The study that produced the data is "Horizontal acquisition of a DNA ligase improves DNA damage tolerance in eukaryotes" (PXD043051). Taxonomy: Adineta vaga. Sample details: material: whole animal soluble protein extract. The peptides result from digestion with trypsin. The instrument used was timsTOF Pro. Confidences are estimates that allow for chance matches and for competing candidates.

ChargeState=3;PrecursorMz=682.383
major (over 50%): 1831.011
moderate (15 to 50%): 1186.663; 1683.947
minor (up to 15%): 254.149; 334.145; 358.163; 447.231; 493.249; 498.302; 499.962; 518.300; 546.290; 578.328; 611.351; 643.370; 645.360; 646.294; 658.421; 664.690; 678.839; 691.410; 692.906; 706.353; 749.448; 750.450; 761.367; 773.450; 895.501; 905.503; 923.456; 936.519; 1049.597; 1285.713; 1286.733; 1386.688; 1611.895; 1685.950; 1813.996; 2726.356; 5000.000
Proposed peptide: TIFADLVVHLYDEILKR
Match confidence: firm, 99%
Not ruled out: none
PTMs: none; Monoisotopic mass: 2044.1357 Da; Explained intensity: 62%; Bonds covered: 10 of 16
Assignments: 1831.011 -> y15; 1683.947 -> y14; 1186.663 -> y9; 936.519 -> y7; 1049.597 -> y8; 1813.996 -> y15-NH3; 658.421 -> y5; 643.370 -> y10²⁺; 773.450 -> y6; 358.163 -> int. DEI; 1285.713 -> y10; 692.906 -> y11²⁺; 749.448 -> y12²⁺